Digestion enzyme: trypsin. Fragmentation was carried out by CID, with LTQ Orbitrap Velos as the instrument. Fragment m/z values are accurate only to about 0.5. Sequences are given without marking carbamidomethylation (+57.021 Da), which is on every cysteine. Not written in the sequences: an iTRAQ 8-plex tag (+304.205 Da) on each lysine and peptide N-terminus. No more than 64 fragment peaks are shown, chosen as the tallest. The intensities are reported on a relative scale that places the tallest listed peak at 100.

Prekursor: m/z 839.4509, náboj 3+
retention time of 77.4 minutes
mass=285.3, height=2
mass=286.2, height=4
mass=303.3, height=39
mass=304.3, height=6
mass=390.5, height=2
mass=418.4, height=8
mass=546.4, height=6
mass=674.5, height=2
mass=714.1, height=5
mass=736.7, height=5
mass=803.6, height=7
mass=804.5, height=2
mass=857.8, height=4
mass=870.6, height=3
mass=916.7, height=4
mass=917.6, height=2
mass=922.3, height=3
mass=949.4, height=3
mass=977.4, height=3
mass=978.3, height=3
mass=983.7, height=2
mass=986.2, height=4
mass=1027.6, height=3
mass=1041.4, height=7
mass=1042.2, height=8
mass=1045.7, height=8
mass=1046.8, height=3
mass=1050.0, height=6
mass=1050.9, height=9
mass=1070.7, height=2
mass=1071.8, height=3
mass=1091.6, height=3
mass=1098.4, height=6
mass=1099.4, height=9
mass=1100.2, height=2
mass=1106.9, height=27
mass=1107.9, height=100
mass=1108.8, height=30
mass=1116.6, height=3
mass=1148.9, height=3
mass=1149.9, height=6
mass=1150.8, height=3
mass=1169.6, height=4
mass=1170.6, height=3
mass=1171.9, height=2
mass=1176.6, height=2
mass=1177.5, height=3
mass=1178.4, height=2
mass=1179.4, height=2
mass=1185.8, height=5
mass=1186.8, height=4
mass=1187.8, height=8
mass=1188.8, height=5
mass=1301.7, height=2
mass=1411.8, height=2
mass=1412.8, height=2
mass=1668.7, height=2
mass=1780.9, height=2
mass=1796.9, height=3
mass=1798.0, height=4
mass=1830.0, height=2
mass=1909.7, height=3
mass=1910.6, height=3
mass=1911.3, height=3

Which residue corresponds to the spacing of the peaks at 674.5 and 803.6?
The gap is 129.1, which matches glutamate (E), residue mass 129.0.

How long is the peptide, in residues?
It has 19 residues.

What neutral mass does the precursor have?
The value is 2515.331 Da, the product of (m/z − 1.00728) and 3.

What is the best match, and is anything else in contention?
- LQQELEAANQSLAELRDQR: firm, 99%

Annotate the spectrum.
y2 (303.3); y13^2+ (736.7); y15^2+ (857.8); y16^2+ (922.3); y17^2+ (986.2); b2 (546.4); b3 (674.5); b4 (803.6); b5 (916.7); b6 (1045.7); b8 (1187.8); b9 (1301.7); b14 (1830.0); b17^2+ (1107.9); y2-H2O (285.3); y2-NH3 (286.2); y7-NH3 (870.6); y9-NH3 (1070.7); b10-H2O (1411.8); b17-NH3^2+ (1099.4); a1 (390.5); b4 M+1 (804.5); b5 M+1 (917.6); b6 M+1 (1046.8); b8 M+1 (1188.8)

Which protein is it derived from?
GRIP1-associated protein 1 (Gripap1, Q9JHZ4, Rattus norvegicus), residues 277 to 295.

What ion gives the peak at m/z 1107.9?
Peak at m/z 1107.9, assigned b17^2+: the first 17 residues (LQQELEAANQSLAELRD), charge 2+.

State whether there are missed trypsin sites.
1 missed: after R16.

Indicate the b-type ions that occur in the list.
b2, b3, b4, b5, b6, b8, b9, b14 and b17.